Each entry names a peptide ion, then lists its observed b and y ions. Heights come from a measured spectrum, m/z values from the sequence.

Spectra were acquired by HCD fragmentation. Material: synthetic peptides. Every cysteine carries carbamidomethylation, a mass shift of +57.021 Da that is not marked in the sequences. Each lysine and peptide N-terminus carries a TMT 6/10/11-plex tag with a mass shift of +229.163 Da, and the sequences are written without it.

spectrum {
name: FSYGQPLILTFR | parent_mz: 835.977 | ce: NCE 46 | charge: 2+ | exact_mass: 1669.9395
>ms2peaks
    {"mz": 175.119, "int": 67.0} "y1"
    {"mz": 322.187, "int": 14.0} "y2"
    {"mz": 377.239, "int": 49.0} "b1"
    {"mz": 423.235, "int": 8.0} "y3"
    {"mz": 464.271, "int": 45.0} "b2"
    {"mz": 536.319, "int": 10.0} "y4"
    {"mz": 627.334, "int": 36.0} "b3"
    {"mz": 649.403, "int": 4.0} "y5"
    {"mz": 684.355, "int": 45.0} "b4"
    {"mz": 812.414, "int": 100.0} "b5"
    {"mz": 859.540, "int": 14.0} "y7"
    {"mz": 909.467, "int": 9.0} "b6"
    {"mz": 1022.551, "int": 7.0} "b7"
    {"mz": 1044.620, "int": 7.0} "y9"
    {"mz": 1207.683, "int": 5.0} "y10"
    {"mz": 1294.715, "int": 5.0} "y11"
}

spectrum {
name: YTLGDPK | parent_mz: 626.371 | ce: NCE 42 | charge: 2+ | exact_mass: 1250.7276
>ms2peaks
    {"mz": 376.276, "int": 12.0} "y1"
    {"mz": 393.234, "int": 18.0} "b1"
    {"mz": 473.328, "int": 100.0} "y2"
    {"mz": 494.281, "int": 16.0} "b2"
    {"mz": 588.355, "int": 1.0} "y3"
    {"mz": 607.365, "int": 5.0} "b3"
    {"mz": 645.377, "int": 2.0} "y4"
    {"mz": 664.387, "int": 5.0} "b4"
    {"mz": 758.461, "int": 1.0} "y5"
    {"mz": 779.414, "int": 29.0} "b5"
    {"mz": 859.509, "int": 1.0} "y6"
}

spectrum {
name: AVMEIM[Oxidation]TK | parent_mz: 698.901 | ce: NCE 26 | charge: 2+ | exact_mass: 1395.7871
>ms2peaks
    {"mz": 301.207, "int": 100.0} "b1"
    {"mz": 376.276, "int": 59.0} "y1"
    {"mz": 400.276, "int": 94.0} "b2"
    {"mz": 477.323, "int": 42.0} "y2"
    {"mz": 531.316, "int": 57.0} "b3"
    {"mz": 624.359, "int": 35.0} "y3"
    {"mz": 660.359, "int": 96.0} "b4"
    {"mz": 737.443, "int": 30.0} "y4"
    {"mz": 773.443, "int": 55.0} "b5"
    {"mz": 866.485, "int": 31.0} "y5"
    {"mz": 920.478, "int": 17.0} "b6"
    {"mz": 997.526, "int": 64.0} "y6"
    {"mz": 1096.594, "int": 35.0} "y7"
}

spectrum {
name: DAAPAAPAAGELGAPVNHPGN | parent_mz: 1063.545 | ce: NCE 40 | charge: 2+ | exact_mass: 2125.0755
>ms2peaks
    {"mz": 133.061, "int": 3.0} "y1"
    {"mz": 190.082, "int": 5.0} "y2"
    {"mz": 287.135, "int": 37.0} "y3"
    {"mz": 345.197, "int": 59.0} "b1"
    {"mz": 416.234, "int": 78.0} "b2"
    {"mz": 424.194, "int": 6.0} "y4"
    {"mz": 487.271, "int": 100.0} "b3"
    {"mz": 538.237, "int": 4.0} "y5"
    {"mz": 584.324, "int": 18.0} "b4"
    {"mz": 655.361, "int": 55.0} "b5"
    {"mz": 726.398, "int": 78.0} "b6"
    {"mz": 734.358, "int": 8.0} "y7"
    {"mz": 823.451, "int": 2.0} "b7"
    {"mz": 862.417, "int": 1.0} "y9"
    {"mz": 894.488, "int": 8.0} "b8"
    {"mz": 965.525, "int": 6.0} "b9"
    {"mz": 1022.547, "int": 3.0} "b10"
    {"mz": 1151.589, "int": 7.0} "b11"
    {"mz": 1264.673, "int": 2.0} "b12"
    {"mz": 1321.695, "int": 4.0} "b13"
    {"mz": 1392.732, "int": 4.0} "b14"
    {"mz": 1400.692, "int": 1.0} "y15"
}

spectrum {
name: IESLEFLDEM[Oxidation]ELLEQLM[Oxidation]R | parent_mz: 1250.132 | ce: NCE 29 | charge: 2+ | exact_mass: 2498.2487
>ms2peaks
    {"mz": 175.119, "int": 23.0} "y1"
    {"mz": 322.154, "int": 6.0} "y2"
    {"mz": 343.254, "int": 52.0} "b1"
    {"mz": 435.238, "int": 8.0} "y3"
    {"mz": 472.297, "int": 64.0} "b2"
    {"mz": 559.329, "int": 29.0} "b3"
    {"mz": 563.297, "int": 29.0} "y4"
    {"mz": 672.413, "int": 46.0} "b4"
    {"mz": 692.340, "int": 15.0} "y5"
    {"mz": 801.456, "int": 86.0} "b5"
    {"mz": 805.424, "int": 11.0} "y6"
    {"mz": 918.508, "int": 14.0} "y7"
    {"mz": 948.524, "int": 52.0} "b6"
    {"mz": 1047.550, "int": 7.0} "y8"
    {"mz": 1061.608, "int": 49.0} "b7"
    {"mz": 1176.635, "int": 100.0} "b8"
    {"mz": 1194.586, "int": 10.0} "y9"
    {"mz": 1305.678, "int": 31.0} "b9"
    {"mz": 1323.628, "int": 30.0} "y10"
    {"mz": 1438.655, "int": 20.0} "y11"
    {"mz": 1452.713, "int": 7.0} "b10"
    {"mz": 1551.739, "int": 9.0} "y12"
    {"mz": 1581.756, "int": 13.0} "b11"
    {"mz": 1694.840, "int": 12.0} "b12"
    {"mz": 1698.808, "int": 11.0} "y13"
    {"mz": 1807.924, "int": 8.0} "b13"
    {"mz": 1827.850, "int": 8.0} "y14"
    {"mz": 1936.966, "int": 8.0} "b14"
    {"mz": 1940.934, "int": 3.0} "y15"
}